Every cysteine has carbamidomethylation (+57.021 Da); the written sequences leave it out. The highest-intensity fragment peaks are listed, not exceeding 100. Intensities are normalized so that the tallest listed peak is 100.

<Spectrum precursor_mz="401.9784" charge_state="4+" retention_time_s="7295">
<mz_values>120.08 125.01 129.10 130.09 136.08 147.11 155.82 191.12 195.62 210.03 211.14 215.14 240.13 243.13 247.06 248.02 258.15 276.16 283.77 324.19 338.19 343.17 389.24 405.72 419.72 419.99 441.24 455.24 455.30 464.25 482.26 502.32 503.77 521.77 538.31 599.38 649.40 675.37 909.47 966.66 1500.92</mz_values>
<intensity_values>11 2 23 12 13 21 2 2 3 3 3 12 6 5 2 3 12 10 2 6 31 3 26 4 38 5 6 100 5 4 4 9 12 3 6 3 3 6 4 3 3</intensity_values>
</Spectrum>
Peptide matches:
1. NRPGIHYAPPILEK | very strong, 99%
Modified residues: none
Share of listed intensity explained: 80%
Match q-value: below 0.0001
From protein: Uncharacterized leukocidin-like protein 2 (SA1813, Q99SN7)
Taxon: Staphylococcus aureus
Measured neutral mass: 1603.884 Da
Residues whose order the peaks leave open: N1-I5
Assignments:
y1-H2O	129.10
y1-NH3	130.09
imm. Y	136.08
y1	147.11
int. PI	211.14
int. LE-CO	215.14
int. LE	243.13
y2-H2O	258.15
y2	276.16
b6(2+)	338.19
y3	389.24
b7(2+)	419.72
b8(2+)	455.24
y4	502.32
b9(2+)	503.77
b5	538.31
y5	599.38
b6	675.37
b8	909.47

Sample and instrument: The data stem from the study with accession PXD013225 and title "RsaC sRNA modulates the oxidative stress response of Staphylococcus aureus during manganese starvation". The sample was taken from Staphylococcus aureus. Recorded for this sample: material: cytoplasmic proteins; method: label-free nanoLC-MS/MS. Enzymatic digestion was performed using trypsin.